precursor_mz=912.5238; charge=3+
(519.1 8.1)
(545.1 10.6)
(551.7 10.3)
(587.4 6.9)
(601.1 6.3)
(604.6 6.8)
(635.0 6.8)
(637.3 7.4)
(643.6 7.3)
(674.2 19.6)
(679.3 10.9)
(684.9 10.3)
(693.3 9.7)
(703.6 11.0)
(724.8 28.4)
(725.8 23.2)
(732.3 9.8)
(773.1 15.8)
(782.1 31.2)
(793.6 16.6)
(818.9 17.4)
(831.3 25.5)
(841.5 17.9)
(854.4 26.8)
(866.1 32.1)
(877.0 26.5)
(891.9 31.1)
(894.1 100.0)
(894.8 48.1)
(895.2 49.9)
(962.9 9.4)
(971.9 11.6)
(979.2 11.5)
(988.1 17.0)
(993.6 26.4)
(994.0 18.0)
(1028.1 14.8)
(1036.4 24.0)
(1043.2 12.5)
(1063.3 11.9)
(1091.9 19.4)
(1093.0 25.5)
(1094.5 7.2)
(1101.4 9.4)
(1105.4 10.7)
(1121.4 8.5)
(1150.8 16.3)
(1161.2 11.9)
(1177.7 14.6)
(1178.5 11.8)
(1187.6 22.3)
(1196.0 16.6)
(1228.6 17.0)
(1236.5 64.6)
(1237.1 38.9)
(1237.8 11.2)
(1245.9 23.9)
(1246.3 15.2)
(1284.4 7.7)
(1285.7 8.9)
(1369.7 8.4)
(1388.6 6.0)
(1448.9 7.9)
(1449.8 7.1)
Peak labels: none
Top candidate: unknown

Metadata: Sample source (organism): Saccharomyces cerevisiae. The sample: material: Rad3-protein A immunoprecipitate (TFIIH) from whole-cell extract; medium: CSM minus leucine; extract: IgG pull-down, TEV elution, trypsin digest. Enzyme used for proteolysis: trypsin. Data were collected on Orbitrap Eclipse. MS2 resolution: low (0.5 m/z tolerance).